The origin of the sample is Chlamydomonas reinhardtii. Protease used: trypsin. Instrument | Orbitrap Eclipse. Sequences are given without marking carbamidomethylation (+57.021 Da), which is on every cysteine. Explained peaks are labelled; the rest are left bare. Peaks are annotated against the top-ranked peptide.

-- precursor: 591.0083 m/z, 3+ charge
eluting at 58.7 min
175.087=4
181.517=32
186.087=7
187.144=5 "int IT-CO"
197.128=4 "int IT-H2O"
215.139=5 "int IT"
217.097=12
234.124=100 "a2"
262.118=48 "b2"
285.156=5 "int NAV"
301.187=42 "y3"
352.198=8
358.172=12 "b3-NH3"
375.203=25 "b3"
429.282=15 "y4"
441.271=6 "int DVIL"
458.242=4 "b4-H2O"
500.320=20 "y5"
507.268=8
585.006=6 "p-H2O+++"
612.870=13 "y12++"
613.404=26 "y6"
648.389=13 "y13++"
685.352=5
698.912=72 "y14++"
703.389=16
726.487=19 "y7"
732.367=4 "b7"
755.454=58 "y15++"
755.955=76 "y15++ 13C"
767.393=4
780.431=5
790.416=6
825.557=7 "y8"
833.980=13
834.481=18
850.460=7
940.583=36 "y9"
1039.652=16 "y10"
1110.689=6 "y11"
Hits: {"NFITANAVDVILAKPGK": "firm"}
Modified residues: none | Formula: C81H135N21O23 | Theoretical neutral mass: 1770.0040 Da | Bonds covered: 13 of 16 | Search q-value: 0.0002 | Source protein: Uncharacterized protein (CHLRE_09g393954v5, A8J098) | Measured neutral mass: 1770.003 Da
Probable second peptide in the scan: ANLHMVLAMSPVGGAFR [z=3] - b2 186.087, y5 507.268, y7 703.389, y8 790.416, b8 850.460